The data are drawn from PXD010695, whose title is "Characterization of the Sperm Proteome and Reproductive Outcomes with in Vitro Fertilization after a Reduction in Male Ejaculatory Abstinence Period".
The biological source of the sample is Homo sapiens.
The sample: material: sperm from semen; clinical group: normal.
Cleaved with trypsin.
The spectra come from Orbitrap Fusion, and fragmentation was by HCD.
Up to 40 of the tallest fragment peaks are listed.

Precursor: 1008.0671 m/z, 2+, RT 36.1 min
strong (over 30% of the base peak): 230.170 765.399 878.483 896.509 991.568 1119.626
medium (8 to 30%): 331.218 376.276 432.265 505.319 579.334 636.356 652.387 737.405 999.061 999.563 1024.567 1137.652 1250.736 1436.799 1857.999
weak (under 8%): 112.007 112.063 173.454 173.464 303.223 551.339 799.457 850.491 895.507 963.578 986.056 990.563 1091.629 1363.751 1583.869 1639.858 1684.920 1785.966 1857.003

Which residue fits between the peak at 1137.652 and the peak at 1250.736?
Gap 113.084: leucine or isoleucine (L/I), residue mass 113.084.

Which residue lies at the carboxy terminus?
Lysine, K.

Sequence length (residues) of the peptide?
13 residues in total.

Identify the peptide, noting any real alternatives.
[TMT6plex]-TTFGELIQPFFEK[TMT6plex]
Estimated confidence: high, 99%

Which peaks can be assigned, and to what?
230.170 = cleaved tag, 303.223 = a1, 331.218 = b1, 376.276 = y1, 432.265 = b2, 505.319 = y2, 551.339 = a3, 579.334 = b3, 636.356 = b4, 652.387 = y3, 737.405 = a5, 765.399 = b5, 799.457 = y4, 850.491 = a6, 878.483 = b6, 896.509 = y5, 963.578 = a7, 991.568 = b7, 999.061 = precursor-H2O++, 999.563 = precursor-NH3++, 1024.567 = y6, 1091.629 = a8, 1119.626 = b8, 1137.652 = y7, 1250.736 = y8, 1363.751 = b10, 1436.799 = y10, 1583.869 = y11, 1639.858 = b12, 1684.920 = y12

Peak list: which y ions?
y1, y2, y3, y4, y5, y6, y7, y8, y10, y11 and y12.

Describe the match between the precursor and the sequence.
m/z (calc) = 1008.0663; error = +0.8 ppm.

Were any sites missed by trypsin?
Missed cleavages: none.